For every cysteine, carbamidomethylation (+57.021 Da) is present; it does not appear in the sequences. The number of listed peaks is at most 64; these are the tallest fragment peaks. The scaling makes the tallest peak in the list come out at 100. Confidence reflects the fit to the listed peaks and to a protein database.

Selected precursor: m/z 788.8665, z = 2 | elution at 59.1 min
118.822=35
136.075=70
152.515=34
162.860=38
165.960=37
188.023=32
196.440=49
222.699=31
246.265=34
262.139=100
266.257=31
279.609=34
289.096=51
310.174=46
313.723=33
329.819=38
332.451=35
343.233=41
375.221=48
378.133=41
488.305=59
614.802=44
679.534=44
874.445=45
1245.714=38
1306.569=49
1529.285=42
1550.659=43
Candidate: QSCQAQAAEDILDK
Confidence: 90%
PTMs: only the fixed ones
Calculated mass: 1575.7199 Da
Bonds covered: 4 of 13
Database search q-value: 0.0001
Protein's organism: Sparus aurata
Precursor neutral mass: 1575.718 Da
Labelled peaks: {"y2": 262.139, "y3": 375.221, "y4": 488.305, "y8": 874.445}

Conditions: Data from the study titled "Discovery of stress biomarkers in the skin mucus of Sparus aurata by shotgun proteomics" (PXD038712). The sample material stems from Sparus aurata. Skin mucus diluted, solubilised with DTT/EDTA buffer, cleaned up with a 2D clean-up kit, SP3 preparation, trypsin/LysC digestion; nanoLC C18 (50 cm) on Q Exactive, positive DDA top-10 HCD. Sample details: material: skin mucus; treatment: hypoxia. Protease for the digest: trypsin. The experiment used Q Exactive as its mass spectrometer.